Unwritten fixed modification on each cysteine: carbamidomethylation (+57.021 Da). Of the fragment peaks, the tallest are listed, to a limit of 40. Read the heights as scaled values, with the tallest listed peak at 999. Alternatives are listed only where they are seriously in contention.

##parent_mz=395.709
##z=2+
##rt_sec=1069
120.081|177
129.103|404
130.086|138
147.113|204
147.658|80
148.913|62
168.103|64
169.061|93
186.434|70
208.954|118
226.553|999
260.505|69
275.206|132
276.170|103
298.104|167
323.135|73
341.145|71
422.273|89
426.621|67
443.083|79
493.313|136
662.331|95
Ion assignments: 147.113: y1+ | 275.206: y2+ | 422.273: y3+ | 493.313: y4+ | 169.061: b2+ | 298.104: b3+ | 129.103: y1-H2O+ | 130.086: y1-NH3+ | 120.081: imm. F
Top hit: [Gln->pyro-Glu]-QGEAFKK
Confidence: 99%
Calculated monoisotopic mass: 789.4021 Da; Matched intensity: 44%; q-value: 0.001; Protein match: ABC-type dipeptide transport system, periplasmic component (Ferpe_0304, H9UAA2); Position in protein: 526-532; Taxon: Fervidobacterium pennivorans

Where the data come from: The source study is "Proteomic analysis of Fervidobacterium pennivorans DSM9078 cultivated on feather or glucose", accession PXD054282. Derived from Fervidobacterium pennivorans DSM 9078. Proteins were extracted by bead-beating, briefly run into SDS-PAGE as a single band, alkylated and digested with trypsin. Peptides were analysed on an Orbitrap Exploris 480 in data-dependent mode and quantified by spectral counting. Sample conditions: strain: DSM 9078; genome: CP003260. Proteins were proteolysed with trypsin. Which instrument? Orbitrap Exploris 480.